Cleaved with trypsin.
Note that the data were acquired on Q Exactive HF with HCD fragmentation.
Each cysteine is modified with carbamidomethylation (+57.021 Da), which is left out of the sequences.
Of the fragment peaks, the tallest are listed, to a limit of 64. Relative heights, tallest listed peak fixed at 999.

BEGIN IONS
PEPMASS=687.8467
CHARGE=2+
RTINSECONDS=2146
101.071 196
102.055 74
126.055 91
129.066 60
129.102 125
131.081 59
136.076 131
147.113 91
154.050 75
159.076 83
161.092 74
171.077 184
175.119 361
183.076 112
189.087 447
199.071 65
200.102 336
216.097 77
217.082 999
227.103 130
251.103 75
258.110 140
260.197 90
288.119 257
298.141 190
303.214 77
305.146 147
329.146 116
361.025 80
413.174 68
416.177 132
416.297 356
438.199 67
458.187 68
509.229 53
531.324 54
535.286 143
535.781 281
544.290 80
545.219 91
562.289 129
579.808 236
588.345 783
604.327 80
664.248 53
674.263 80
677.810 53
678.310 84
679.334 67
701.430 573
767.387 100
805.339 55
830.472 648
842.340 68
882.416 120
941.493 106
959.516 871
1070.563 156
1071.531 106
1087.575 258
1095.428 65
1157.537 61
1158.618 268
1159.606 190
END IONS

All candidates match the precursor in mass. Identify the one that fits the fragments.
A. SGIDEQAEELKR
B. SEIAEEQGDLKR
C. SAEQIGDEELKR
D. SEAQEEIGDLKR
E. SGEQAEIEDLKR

The answer is D.

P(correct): 99%
Marked peaks:
mz,ion
101.071,immonium Q
102.055,immonium E
175.119,y1
189.087,a2
199.071,b2-H2O
200.102,int AQ
217.082,b2
258.110,int QE
288.119,b3
303.214,y2
329.146,int EAQ
416.177,b4
416.297,y3
458.187,int EAQE
531.324,y4
535.286,y9-H2O 2+
535.781,y9-NH3 2+
544.290,y9 2+
545.219,b5
579.808,y10 2+
588.345,y5
674.263,b6
679.334,precursor-NH3 2+
701.430,y6
830.472,y7
959.516,y8
1087.575,y9
1158.618,y10